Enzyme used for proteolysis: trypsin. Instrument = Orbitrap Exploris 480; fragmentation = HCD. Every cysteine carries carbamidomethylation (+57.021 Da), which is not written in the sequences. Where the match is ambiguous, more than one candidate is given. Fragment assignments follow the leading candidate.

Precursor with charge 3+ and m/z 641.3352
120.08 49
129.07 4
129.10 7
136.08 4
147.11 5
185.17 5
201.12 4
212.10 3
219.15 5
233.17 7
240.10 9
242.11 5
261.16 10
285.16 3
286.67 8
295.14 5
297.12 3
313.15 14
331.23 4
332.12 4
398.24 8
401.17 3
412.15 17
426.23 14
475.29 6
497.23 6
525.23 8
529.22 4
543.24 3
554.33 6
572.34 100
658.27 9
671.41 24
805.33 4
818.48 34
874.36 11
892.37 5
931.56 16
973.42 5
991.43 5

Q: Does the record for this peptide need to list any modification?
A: No.

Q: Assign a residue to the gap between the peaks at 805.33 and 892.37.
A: A difference of 87.04 is observed; it matches serine (S), residue mass 87.03.

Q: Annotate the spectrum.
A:
147.11  y1 +K
331.23  y3 +AL
475.29  y5 +GS
572.34  y6 +P
286.67  y6^2
671.41  y7 +V
818.48  y8 +F
931.56  y9 +I
543.24  b5
658.27  b6 +D
805.33  b7 +F
892.37  b8 +S
991.43  b9 +V
129.10  y1-H2O
201.12  y4-NH3^2
554.33  y6-H2O
240.10  b2-H2O
297.12  b3-H2O
412.15  b4-H2O
525.23  b5-H2O
874.36  b8-H2O
973.42  b9-H2O
233.17  int(IF-CO)
242.11  int(PGS)
261.16  int(IF)
313.15  int(PGSA)
401.17  int(GDID)
426.23  int(PGSAL)
120.08  immonium F

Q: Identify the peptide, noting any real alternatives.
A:
1. EQGDIDFSVIFVPGSALK (near certain)

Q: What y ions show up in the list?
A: y1, y3, y5, y6, y7, y8 and y9.